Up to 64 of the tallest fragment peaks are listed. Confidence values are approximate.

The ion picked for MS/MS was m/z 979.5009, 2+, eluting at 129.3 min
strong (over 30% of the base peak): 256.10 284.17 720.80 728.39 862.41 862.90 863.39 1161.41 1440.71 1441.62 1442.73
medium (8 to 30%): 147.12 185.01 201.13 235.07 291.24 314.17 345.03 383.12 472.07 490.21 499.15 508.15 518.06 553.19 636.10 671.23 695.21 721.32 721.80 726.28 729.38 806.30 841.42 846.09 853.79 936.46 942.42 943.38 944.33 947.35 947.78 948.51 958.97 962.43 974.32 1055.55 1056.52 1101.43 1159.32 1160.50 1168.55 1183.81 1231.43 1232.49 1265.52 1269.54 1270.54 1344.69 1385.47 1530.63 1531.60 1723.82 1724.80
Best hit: SM(ox)PWPC(cam)QLTIGPNLSIK (99%)
Precursor error: +3.6 ppm
Intensity explained: 45%
Backbone bonds with an ion: 9 of 16
Source protein: X-ray repair cross-complementing protein 5 (Xrcc5, P27641)
Residues: 244-260
Organism: Mus musculus
Measured neutral mass: 1956.987 Da
Ion assignments: 147.12 (y1+); 235.07 (b2+); 314.17 (b3-H2O+); 472.07 (y9++); 490.21 (a4+); 518.06 (b4+); 671.23 (y6+); 720.80 (y13++); 728.39 (y7+); 729.38 (y7+ iso1); 841.42 (y8+); 862.90 (y15++); 942.42 (y9+); 1055.55 (y10+); 1183.81 (y11+); 1269.54 (b11-H2O+); 1270.54 (b11-NH3+); 1440.71 (y13+); 1441.62 (y13+ iso1); 1723.82 (y15+); 1724.80 (y15+ iso1)

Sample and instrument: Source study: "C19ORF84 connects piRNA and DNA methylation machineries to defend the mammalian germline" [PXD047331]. Taxonomy: Mus musculus. The enzyme used for digestion was trypsin. Instrument and fragmentation method: Orbitrap Fusion Lumos, HCD. Fragments were measured at unit resolution, so match them within 0.5 m/z.